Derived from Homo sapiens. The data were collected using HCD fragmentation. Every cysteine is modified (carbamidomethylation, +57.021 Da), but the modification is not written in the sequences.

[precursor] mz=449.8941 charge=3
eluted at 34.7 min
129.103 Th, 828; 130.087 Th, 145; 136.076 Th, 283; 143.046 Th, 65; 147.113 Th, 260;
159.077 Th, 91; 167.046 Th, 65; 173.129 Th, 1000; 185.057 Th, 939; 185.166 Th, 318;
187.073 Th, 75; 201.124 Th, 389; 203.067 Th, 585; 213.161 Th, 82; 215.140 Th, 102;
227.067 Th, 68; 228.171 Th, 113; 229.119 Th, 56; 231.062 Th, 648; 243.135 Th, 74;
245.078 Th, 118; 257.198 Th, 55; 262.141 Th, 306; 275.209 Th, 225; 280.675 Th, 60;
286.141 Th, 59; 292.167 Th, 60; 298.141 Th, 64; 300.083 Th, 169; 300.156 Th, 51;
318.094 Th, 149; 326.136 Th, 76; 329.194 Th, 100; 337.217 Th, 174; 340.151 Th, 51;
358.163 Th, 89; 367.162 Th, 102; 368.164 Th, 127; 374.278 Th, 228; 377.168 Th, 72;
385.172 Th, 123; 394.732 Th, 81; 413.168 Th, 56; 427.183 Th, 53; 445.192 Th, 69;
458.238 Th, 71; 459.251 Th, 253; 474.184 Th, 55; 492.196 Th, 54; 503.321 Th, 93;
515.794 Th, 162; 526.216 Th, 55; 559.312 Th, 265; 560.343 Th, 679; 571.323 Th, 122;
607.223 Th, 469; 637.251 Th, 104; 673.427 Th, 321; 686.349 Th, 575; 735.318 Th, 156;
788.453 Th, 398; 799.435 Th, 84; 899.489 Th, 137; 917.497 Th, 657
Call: DDSIEDLGEVKK
How sure: confident, 99%
Molecular formula: C56H94N14O24
Mass error: +2.9 ppm
Intensity explained: 66%
Protein match: Density-regulated protein (DENR, O43583)
Position in protein: 187-198
Species: Homo sapiens
Neutral mass: 1346.660 Da
Peak annotations:
  173.129 internal-SI-CO
  129.103 y1-H2O+
  560.343 y5+
  917.497 y8+
  231.062 b2+
  203.067 a2+
  788.453 y7+
  201.124 internal-SI
  673.427 y6+
  559.312 y10++
  147.113 y1+
  459.251 y8++
  374.278 y3+
  275.209 y2+
  337.217 y6++
  300.083 b3-H2O+
  515.794 y9++
  318.094 b3+
  130.087 y1-NH3+
  899.489 y8-H2O+
  245.078 internal-ED
  228.171 internal-VK
  215.140 internal-IE-CO
  503.321 y4+
  159.077 internal-GE-CO
  358.163 internal-IED
  394.732 y7++
  187.073 internal-GE
  243.135 internal-IE
  445.192 internal-DSIE
  227.067 internal-ED-H2O
  280.675 y5++
  286.141 internal-DLG
  413.168 b4-H2O+
  229.119 internal-DL
  257.198 y2-H2O+
  340.151 internal-IED-H2O
  300.156 internal-LGE